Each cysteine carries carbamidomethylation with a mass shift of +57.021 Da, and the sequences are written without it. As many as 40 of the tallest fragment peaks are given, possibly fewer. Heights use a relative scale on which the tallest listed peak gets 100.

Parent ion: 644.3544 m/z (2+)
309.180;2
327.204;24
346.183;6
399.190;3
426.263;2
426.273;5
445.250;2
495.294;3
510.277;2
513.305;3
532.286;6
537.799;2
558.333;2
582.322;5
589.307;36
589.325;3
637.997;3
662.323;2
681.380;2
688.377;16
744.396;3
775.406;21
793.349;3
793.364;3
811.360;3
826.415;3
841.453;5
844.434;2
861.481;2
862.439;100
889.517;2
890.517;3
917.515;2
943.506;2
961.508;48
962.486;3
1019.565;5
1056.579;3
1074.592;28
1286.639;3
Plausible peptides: {"NVLVSSVGSVGGGR": "high, 99%"}
Theoretical neutral mass: 1286.6943 Da
Mass error: -0.0 ppm
Intensity explained: 83%
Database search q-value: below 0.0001
Order taken from the database: N1-V2, G13-R14
Peak annotations: b3 (327.204), y4 (346.183), b4 (426.273), y5 (445.250), b5-H2O (495.294), b5 (513.305), y6 (532.286), y12^2+ (537.799), b6-H2O (582.322), y7 (589.307), y8 (688.377), y9 (775.406), y10-H2O (844.434), y10 (862.439), y11-H2O (943.506), y11 (961.508), b12 (1056.579), y12 (1074.592)

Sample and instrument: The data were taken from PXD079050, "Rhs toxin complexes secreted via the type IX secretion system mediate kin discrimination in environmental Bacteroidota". Organism(s): Chryseobacterium nematophagum. Recorded for this sample: material: culture supernatant (secreted proteins); genotype: wild type; time: overnight culture; extract: TCA precipitation. Proteolysis: trypsin. The instrument in this experiment was timsTOF HT.